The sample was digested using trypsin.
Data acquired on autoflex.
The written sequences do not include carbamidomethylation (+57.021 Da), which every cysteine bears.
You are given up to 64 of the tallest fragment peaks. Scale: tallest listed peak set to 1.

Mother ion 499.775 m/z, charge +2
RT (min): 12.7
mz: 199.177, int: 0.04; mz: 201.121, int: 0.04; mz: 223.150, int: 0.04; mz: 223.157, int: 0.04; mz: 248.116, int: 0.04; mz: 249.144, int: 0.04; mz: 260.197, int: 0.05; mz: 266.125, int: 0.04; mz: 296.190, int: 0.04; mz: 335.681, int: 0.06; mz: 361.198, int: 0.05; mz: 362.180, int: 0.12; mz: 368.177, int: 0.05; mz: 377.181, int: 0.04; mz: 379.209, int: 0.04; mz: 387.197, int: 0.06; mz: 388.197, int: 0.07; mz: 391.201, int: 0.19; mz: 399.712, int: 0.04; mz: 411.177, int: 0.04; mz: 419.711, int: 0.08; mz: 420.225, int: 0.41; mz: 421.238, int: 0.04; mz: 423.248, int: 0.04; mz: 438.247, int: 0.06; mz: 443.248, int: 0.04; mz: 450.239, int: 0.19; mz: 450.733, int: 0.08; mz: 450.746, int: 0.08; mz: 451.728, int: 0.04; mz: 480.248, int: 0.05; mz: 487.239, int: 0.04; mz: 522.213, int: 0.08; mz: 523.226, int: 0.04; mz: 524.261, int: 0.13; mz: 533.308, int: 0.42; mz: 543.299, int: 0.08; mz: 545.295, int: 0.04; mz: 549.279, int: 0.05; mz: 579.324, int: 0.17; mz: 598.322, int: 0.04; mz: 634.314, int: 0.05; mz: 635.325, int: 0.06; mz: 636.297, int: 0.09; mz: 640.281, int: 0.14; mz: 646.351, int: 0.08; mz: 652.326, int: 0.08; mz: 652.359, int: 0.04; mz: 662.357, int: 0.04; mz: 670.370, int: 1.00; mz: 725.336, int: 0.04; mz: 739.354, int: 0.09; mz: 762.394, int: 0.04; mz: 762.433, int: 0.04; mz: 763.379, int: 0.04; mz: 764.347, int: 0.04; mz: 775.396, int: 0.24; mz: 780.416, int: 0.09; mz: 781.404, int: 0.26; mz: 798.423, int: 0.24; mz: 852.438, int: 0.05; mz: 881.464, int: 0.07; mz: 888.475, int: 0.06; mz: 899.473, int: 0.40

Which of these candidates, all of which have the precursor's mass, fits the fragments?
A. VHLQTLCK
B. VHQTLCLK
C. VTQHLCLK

Answer C: VTQHLCLK. b and y ions matched to peaks: 5 for A, 8 for B and 12 for C.

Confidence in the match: 0.99
Peak annotations: {"260.197": "y2", "420.225": "y3", "533.308": "y4", "670.370": "y5", "335.681": "y5²⁺", "798.423": "y6", "399.712": "y6²⁺", "899.473": "y7", "450.239": "y7²⁺", "201.121": "b2", "579.324": "b5", "739.354": "b6", "852.438": "b7", "781.404": "y6-NH3", "391.201": "y6-NH3²⁺", "881.464": "y7-H2O", "266.125": "internal QH", "379.209": "internal QHL", "411.177": "internal HLC", "524.261": "internal HLCL"}